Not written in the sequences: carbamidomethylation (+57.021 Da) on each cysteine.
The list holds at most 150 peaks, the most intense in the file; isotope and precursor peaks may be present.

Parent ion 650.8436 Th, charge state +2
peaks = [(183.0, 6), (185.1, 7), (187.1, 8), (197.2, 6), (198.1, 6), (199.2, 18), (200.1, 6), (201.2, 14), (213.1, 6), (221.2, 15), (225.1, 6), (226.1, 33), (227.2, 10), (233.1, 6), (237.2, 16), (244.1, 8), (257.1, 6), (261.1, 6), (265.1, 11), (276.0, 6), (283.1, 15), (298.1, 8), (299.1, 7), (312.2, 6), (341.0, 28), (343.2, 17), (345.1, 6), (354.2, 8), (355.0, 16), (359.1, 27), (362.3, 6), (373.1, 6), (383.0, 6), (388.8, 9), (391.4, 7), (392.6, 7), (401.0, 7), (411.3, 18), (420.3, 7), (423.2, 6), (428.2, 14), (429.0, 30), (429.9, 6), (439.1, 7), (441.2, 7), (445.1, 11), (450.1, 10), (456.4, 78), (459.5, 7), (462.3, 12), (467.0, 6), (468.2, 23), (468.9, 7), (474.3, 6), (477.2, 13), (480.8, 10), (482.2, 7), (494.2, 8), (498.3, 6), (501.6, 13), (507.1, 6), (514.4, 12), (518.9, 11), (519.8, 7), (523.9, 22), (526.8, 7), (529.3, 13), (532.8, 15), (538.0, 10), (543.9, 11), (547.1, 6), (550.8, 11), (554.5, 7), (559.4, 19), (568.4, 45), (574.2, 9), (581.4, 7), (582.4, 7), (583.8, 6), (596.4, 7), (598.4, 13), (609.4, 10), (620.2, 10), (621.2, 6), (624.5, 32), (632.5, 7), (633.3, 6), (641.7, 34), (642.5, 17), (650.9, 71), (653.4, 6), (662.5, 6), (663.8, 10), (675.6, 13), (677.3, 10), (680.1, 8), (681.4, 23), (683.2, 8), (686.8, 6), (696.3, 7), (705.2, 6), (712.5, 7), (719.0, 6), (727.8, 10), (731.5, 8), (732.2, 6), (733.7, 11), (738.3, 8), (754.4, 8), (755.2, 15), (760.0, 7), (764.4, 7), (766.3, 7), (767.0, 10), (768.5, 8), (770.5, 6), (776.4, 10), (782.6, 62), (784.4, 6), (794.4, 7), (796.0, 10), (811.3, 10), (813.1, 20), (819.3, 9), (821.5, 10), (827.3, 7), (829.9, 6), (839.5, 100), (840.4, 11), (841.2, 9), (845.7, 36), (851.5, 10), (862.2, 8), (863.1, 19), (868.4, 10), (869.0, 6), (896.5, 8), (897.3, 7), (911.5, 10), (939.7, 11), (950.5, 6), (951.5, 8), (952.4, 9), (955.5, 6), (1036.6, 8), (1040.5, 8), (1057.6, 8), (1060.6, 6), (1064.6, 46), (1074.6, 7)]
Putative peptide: RWLPAGTGPQAF, 0.99
Formula: C61H89N17O15 | Calculated monoisotopic mass: 1299.6724 Da | Share of listed intensity explained: 30% | Peptide ends: one end was not made by the enzyme | Order not shown by the fragments: R1-W2, P4-A5, P9-Q10
Peak annotations: 839.5 (b8) | 456.4 (b3) | 782.6 (b7) | 1064.6 (b10) | 568.4 (b11(2+)) | 845.7 (y9) | 641.7 (precursor-H2O(2+)) | 624.5 (b5) | 681.4 (b6) | 343.2 (b2) | 237.2 (y2) | 428.2 (a3) | 462.3 (y4) | 840.4 (b8 iso1) | 620.2 (y6) | 677.3 (y7) | 821.5 (b8-H2O) | 596.4 (a5) | 764.4 (b7-H2O)

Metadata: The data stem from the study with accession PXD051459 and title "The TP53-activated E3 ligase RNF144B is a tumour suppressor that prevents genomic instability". Organism(s): Mus musculus. The study asks which proteins the TP53 target E3 ubiquitin ligase RNF144B controls during suppression of transformation. Oncogene-expressing (E1A and HRas G12V) mouse embryonic fibroblasts carrying a control shRNA against Renilla luciferase or an shRNA against Rnf144b were compared by label-free steady-state proteomics in three biological replicates each. Sample conditions: material: oncogene-expressing (E1A, HRas G12V) mouse embryonic fibroblasts; genotype: Rnf144b knockdown (shRNA); medium: DMEM with 10% FBS. Proteins were cut into peptides with trypsin. Note that the data were acquired on Orbitrap Eclipse with HCD fragmentation. Fragment m/z values are accurate only to about 0.5.